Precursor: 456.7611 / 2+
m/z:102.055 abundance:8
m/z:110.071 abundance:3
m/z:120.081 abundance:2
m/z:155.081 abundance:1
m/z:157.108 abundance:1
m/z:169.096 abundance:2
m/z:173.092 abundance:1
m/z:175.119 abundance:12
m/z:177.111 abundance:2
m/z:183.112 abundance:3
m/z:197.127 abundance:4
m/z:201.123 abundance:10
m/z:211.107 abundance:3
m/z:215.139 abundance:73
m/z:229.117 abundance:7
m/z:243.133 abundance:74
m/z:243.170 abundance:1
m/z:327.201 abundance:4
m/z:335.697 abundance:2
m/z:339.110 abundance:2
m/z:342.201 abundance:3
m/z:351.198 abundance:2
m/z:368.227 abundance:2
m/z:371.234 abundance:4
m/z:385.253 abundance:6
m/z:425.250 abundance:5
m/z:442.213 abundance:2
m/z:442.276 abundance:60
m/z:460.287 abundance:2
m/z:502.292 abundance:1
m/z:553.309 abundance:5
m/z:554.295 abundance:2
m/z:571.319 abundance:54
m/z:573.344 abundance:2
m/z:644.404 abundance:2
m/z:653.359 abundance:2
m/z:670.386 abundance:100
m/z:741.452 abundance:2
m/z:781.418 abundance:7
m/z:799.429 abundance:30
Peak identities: {"Imm-E": 102.06, "int GP": 155.08, "y(1)-18": 157.11, "y(1)": 175.12, "int EV-28": 201.12, "int EV-18": 211.11, "a(2)": 215.14, "int EV": 229.12, "b(2)": 243.13, "y(6)^2+": 335.70, "b(3)": 342.20, "y(3)-17": 368.23, "y(3)": 385.25, "y(4)-17": 425.25, "y(4)": 442.28, "y(5)-18": 553.31, "y(5)-17": 554.30, "y(5)": 571.32, "y(6)-17": 653.36, "y(6)": 670.39, "y(7)-18": 781.42, "y(7)": 799.43}
Best hit: LEVEGPLR
Reliability: confident
Modified residues: none
Backbone bonds with an ion: 6 of 7
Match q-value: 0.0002
From protein: Plastid lipid-associated protein/fibrillin conserved domain-containing protein (AXG93_4368s1520, A0A176VZP0)
Species: Marchantia polymorpha
Neutral mass: 911.508 Da

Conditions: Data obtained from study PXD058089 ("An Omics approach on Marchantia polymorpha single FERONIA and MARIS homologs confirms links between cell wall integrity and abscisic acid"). Organism: Marchantia polymorpha. The sample: run type: fraction series; material: thallus with rhizoids; pooled conditions: Tak-1, Tak-2, Mpfer-1, Mpmri-1; extract: strong cation exchange fractionation; fraction: SCX fraction 6. Proteins were cut into peptides with trypsin. The peptide ions were fragmented by HCD; the mass spectrometer was Q Exactive Plus.